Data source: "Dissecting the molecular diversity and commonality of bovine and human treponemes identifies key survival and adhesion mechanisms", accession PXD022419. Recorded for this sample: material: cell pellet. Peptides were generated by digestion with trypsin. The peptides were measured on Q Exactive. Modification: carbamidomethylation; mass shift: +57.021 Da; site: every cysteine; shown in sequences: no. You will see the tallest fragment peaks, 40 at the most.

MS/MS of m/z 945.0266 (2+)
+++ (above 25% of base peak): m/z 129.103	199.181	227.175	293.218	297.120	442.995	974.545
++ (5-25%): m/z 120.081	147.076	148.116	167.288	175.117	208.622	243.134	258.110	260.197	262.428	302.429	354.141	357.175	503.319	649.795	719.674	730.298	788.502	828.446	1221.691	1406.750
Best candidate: LIEQGGAFVGEATIKDIK (confidence 0.90)
PTMs: none
Cleavages seen: 4 of 17
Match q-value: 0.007
Observed mass: 1888.039 Da
Residues whose order the peaks leave open: E3-V9, G10-I14, K15-D16, I17-K18
Fragment assignments:
a2 199.181
y1-H2O 129.103
y9 974.545
b2 227.175
y2 260.197
y4 503.319
immonium F 120.081
int. IE 243.134
int. EQ 258.110
int. VGEA 357.175